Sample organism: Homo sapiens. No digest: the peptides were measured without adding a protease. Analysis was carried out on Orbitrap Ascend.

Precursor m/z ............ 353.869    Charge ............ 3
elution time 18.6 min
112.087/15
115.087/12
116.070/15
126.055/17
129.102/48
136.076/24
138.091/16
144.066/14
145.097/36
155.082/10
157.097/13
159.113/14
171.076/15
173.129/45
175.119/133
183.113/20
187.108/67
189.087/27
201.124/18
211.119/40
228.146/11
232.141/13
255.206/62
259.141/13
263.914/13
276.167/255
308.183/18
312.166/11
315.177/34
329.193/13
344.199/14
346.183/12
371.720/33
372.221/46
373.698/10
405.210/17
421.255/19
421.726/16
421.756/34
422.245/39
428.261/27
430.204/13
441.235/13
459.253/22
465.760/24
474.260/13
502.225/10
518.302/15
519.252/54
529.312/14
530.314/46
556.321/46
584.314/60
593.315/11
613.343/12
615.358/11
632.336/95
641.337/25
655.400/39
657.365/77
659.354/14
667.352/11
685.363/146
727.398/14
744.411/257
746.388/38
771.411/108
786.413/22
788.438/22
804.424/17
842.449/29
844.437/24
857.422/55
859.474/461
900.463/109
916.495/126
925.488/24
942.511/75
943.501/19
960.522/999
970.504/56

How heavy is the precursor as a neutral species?
The m/z less the proton mass (1.00728), all multiplied by 3, is 1058.585 Da.

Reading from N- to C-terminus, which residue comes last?
The residue is arginine (R).

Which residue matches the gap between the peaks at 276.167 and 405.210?
The gap amounts to 129.043; the matching residue is glutamate (E) at residue mass 129.043.

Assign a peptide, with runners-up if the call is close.
1) VTARINETR [99%]

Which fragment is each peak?
112.087: imm(R-NH3), 173.129: a2, 175.119: y1, 183.113: b2-H2O, 201.124: b2, 228.146: internal AR, 259.141: y2-NH3, 276.167: y2, 329.193: internal TAR, 405.210: y3, 421.726: y7-NH3^2+, 428.261: b4, 502.225: y4-NH3, 519.252: y4, 632.336: y5, 771.411: y6-NH3, 788.438: y6, 842.449: y7-NH3, 859.474: y7, 942.511: y8-H2O, 943.501: y8-NH3, 960.522: y8

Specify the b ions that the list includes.
b2 and b4.